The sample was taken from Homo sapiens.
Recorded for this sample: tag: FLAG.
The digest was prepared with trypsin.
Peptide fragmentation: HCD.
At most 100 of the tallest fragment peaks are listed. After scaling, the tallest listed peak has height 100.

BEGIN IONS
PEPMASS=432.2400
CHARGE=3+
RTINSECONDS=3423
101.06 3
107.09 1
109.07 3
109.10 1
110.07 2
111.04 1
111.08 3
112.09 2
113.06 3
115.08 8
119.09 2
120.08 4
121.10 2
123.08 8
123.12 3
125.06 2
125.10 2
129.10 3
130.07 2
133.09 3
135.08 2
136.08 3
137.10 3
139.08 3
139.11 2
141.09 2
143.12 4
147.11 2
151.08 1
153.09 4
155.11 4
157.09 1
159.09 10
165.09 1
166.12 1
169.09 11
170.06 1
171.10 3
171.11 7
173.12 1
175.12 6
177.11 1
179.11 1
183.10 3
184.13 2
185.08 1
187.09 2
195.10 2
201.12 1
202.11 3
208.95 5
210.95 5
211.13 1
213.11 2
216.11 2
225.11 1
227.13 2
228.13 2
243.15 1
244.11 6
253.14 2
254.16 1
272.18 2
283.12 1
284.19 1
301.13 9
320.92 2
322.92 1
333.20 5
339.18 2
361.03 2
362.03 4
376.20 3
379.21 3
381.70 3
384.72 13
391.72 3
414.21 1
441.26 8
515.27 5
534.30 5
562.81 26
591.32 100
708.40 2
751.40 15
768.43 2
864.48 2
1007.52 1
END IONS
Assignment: LGGWLPRPWGR
How sure: 90%
Chemical formula: C62H91N19O12
Calculated monoisotopic mass: 1293.7095 Da
Matched intensity: 58%
Species: Homo sapiens
Observed mass: 1293.698 Da
Order not fixed by the main ion series: P6-R7, P8-G10
Peak assignments: 175.12 [y1] | 515.27 [y4] | 768.43 [y6] | 384.72 [y6^2] | 441.26 [y7^2] | 534.30 [y8^2] | 562.81 [y9^2] | 591.32 [y10^2] | 171.11 [b2] | 228.13 [b3] | 414.21 [b4] | 751.40 [y6-NH3] | 376.20 [y6-NH3^2] | 864.48 [y7-NH3] | 143.12 [a2] | 216.11 [internal-GW-CO] | 244.11 [internal-GW] | 254.16 [internal-PR] | 301.13 [internal-GGW] | 112.09 [immonium R-NH3] | 159.09 [immonium W]